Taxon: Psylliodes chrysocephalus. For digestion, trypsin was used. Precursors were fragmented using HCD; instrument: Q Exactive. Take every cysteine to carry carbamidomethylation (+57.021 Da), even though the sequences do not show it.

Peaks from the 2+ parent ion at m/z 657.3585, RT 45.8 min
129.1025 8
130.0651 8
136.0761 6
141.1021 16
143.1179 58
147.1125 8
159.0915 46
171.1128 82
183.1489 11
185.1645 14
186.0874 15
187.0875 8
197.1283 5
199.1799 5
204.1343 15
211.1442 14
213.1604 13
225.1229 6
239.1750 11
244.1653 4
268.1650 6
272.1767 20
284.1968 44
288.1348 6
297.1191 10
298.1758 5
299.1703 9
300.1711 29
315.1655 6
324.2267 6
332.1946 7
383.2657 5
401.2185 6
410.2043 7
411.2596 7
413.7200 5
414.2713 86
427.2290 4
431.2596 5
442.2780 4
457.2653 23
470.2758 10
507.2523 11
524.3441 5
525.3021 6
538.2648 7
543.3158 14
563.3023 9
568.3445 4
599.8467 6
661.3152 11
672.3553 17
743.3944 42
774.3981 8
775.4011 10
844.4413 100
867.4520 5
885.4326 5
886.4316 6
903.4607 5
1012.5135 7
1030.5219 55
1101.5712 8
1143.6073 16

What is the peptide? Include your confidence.
AVLWTAEEPGLK
ID confidence: 98%
Competing matches: none in contention

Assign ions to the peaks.
129.1025 → y1-H2O
143.1179 → a2
147.1125 → y1
159.0915 → immonium W
171.1128 → b2
185.1645 → internal VL-CO
213.1604 → internal VL
268.1650 → internal PGL
272.1767 → internal LW-CO
284.1968 → b3
288.1348 → internal WT
300.1711 → internal LW
401.2185 → internal LWT
413.7200 → y8-H2O^2
414.2713 → y4
442.2780 → a4
470.2758 → b4
507.2523 → y9-NH3^2
525.3021 → y5-H2O
543.3158 → y5
563.3023 → y10-H2O^2
672.3553 → y6
743.3944 → y7
844.4413 → y8
1012.5135 → y9-H2O
1030.5219 → y9
1143.6073 → y10

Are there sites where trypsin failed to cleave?
There are none.

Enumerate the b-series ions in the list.
b2, b3 and b4.

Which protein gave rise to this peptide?
Carboxypeptidase Q (PSYICH_LOCUS3132, A0A9P0CGI2), residues 223 to 234.

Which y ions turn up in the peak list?
y1, y4, y5, y6, y7, y8, y9 and y10.